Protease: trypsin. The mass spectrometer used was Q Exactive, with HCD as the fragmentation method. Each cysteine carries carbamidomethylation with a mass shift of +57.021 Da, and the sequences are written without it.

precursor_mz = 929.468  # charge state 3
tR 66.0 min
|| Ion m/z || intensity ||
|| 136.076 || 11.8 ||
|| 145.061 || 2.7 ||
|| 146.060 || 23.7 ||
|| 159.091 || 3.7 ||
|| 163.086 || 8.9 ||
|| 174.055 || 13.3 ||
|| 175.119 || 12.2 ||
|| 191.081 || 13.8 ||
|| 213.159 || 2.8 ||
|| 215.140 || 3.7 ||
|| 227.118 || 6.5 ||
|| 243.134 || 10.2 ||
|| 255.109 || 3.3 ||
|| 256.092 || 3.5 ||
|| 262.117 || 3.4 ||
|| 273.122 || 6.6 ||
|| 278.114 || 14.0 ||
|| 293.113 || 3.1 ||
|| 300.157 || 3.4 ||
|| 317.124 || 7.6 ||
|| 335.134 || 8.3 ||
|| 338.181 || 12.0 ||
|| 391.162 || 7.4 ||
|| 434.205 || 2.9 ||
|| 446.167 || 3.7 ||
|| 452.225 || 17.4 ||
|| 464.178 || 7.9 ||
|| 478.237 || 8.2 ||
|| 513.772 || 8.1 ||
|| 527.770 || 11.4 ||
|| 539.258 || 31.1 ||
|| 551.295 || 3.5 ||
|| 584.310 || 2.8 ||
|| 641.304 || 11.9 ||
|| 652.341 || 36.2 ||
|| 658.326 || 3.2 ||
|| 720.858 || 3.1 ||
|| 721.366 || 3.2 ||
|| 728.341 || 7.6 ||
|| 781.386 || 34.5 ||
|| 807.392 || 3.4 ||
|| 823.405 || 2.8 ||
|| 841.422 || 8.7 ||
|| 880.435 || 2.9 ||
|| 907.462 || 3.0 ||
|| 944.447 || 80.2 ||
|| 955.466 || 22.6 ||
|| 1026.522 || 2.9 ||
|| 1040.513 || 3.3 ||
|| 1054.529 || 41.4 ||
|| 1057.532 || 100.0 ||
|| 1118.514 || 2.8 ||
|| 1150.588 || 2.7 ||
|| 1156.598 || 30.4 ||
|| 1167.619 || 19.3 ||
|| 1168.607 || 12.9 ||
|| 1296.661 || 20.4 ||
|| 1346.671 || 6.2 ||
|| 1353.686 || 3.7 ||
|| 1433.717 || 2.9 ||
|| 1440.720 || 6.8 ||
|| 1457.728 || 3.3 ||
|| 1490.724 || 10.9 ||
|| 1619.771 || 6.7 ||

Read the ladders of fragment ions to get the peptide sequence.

With a charge of 3+, the precursor at m/z 929.468 amounts to 2785.382 Da as a neutral molecule.

y series, C-terminal residue first, counted from water plus a proton (19.018):
y1 175.119: +156.101 = R
y2 338.181: +163.062 = Y
y3 452.225: +114.044 = N
y4 539.258: +87.033 = S
y5 652.341: +113.083 = L/I
y6 781.386: +129.045 = E
y7 944.447: +163.061 = Y
y8 1057.532: +113.085 = L/I
y9 1156.598: +99.066 = V
y10 1346.671: +190.073 = W(+3.99)
y11 1433.717: +87.046 = S
y12 1490.724: +57.007 = G
y13 1619.771: +129.047 = E
MH+ - last y ion: 1166.62 = a stretch of undetermined residues

We read the b series from the N-terminus, starting from a proton (1.007):
b2 262.117: +261.110 = a mass that would fit F + N
b3 391.162: +129.045 = E
b5 641.304: +250.142 = a mass that would fit H + L/I
b6 728.341: +87.037 = S
b7 841.422: +113.081 = L/I
b8 955.466: +114.044 = N
b9 1054.529: +99.063 = V
b10 1167.619: +113.090 = L/I
b11 1296.661: +129.042 = E
b12 1353.686: +57.025 = G
b13 1440.720: +87.034 = S

Putting the steps together: [261.110 Da]E[250.142 Da]SLNVLEGSW[+3.9949]VLYELSNYR. This is not a full sequence. Read L as L or I.

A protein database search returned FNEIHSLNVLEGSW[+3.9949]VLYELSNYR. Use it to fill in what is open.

261.110 Da is FN, whose residues add up to 261.111.
250.142 Da is IH, whose residues add up to 250.143.
Calculated mass 2785.371 Da; observed 2785.382 Da.

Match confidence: fairly high
What each peak is: 175.119 = y1, 338.181 = y2, 452.225 = y3, 539.258 = y4, 652.341 = y5, 781.386 = y6, 944.447 = y7, 1057.532 = y8, 1156.598 = y9, 1346.671 = y10, 1433.717 = y11, 1490.724 = y12, 1619.771 = y13, 262.117 = b2, 391.162 = b3, 641.304 = b5, 728.341 = b6, 841.422 = b7, 955.466 = b8, 478.237 = b8(2+), 1054.529 = b9, 527.770 = b9(2+), 1167.619 = b10, 584.310 = b10(2+), 1296.661 = b11, 1353.686 = b12, 1440.720 = b13, 720.858 = b13(2+), 1040.513 = y8-17, 907.462 = y15-18(2+), 823.405 = b7-18, 1150.588 = b10-17, 807.392 = b14-17(2+), 145.061 = GS internal, 213.159 = VL internal, 215.140 = EI-28 internal, 243.134 = EI internal, 278.114 = SW[+3.9949] internal, 293.113 = YE internal, 300.157 = LEG internal, 317.124 = GSW[+3.9949]-18 internal, 335.134 = GSW[+3.9949] internal, 434.205 = GSW[+3.9949]V internal, 464.178 = EGSW[+3.9949] internal, 136.076 = immonium Y, 159.091 = immonium W, 721.366 = b13(2+) iso1